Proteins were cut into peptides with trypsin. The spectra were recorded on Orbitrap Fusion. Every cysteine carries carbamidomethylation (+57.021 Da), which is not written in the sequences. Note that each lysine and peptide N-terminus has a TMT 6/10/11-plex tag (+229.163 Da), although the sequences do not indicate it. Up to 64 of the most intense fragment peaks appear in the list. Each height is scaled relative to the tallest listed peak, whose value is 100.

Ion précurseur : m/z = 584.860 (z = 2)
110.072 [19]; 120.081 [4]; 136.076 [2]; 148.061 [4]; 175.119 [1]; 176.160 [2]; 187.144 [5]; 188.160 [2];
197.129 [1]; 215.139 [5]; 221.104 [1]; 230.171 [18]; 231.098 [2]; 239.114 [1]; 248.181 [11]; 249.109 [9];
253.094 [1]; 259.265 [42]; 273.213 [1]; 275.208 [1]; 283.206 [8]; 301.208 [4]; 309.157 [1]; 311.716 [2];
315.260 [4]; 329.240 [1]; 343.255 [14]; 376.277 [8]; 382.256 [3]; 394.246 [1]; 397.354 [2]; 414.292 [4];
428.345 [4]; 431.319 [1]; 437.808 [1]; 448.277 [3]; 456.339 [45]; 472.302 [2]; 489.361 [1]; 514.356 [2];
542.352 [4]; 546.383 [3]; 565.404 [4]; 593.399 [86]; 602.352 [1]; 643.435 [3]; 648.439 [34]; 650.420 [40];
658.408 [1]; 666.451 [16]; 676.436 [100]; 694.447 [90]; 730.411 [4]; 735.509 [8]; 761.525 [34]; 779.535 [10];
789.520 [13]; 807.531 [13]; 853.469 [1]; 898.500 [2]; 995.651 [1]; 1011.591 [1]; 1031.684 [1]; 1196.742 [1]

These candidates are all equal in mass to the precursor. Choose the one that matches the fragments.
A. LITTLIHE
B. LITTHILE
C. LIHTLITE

The answer is C.

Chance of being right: 0.99
Fragment assignments:
* 676.436 = b4-H2O
* 694.447 = b4
* 593.399 = b3
* 456.339 = b2
* 110.072 = imm H
* 230.171 = tag ion
* 666.451 = a4
* 343.255 = b1
* 807.531 = b5
* 789.520 = b5-H2O
* 779.535 = a5
* 249.109 = y2
* 187.144 = internal-TL-CO
* 215.139 = internal-TL
* 315.260 = a1
* 565.404 = a3
* 428.345 = a2
* 148.061 = y1
* 231.098 = y2-H2O
* 221.104 = internal-HT-H2O
* 239.114 = internal-HT
* 197.129 = internal-TL-H2O